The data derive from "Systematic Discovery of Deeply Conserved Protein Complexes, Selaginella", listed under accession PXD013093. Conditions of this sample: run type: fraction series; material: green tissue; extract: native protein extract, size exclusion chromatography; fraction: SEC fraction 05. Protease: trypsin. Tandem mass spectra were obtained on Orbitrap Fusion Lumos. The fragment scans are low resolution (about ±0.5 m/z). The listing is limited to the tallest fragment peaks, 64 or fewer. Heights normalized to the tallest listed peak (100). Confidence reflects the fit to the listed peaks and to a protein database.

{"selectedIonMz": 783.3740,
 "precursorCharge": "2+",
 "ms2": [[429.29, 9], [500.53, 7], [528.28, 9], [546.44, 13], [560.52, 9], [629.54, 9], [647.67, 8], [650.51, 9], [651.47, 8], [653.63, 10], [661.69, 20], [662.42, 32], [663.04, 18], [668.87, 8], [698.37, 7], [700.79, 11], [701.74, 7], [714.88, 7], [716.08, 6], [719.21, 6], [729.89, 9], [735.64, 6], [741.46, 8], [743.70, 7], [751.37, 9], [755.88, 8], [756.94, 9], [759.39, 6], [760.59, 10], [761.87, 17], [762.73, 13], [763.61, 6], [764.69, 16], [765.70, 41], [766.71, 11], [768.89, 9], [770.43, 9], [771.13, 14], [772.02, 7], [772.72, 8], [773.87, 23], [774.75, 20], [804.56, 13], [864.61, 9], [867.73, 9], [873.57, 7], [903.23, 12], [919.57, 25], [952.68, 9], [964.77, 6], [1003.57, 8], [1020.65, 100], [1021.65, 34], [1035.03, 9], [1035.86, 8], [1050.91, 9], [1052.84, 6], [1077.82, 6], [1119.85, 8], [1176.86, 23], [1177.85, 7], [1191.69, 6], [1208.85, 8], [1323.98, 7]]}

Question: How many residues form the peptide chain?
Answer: Length: 14 residues.

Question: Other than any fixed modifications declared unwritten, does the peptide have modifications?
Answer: No, none.

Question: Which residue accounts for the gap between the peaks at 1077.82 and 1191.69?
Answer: The gap amounts to 113.87; the matching residue is asparagine (N) at residue mass 114.04.

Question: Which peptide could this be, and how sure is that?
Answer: ELFGVTDEDANSLR
Chance of being right: 99%

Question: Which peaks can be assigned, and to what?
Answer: 429.29 b4-H2O, 546.44 b5, 560.52 y5, 629.54 b6-H2O, 662.42 y12^2, 719.21 y13^2, 804.56 y7, 873.57 b8-H2O, 919.57 y8, 1003.57 y9-NH3, 1020.65 y9, 1021.65 y9+i, 1077.82 b10, 1191.69 b11

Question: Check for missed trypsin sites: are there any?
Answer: The peptide contains none.

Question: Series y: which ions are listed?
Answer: y5, y7, y8, y9, y12 and y13.

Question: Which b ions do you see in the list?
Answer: b5, b10 and b11.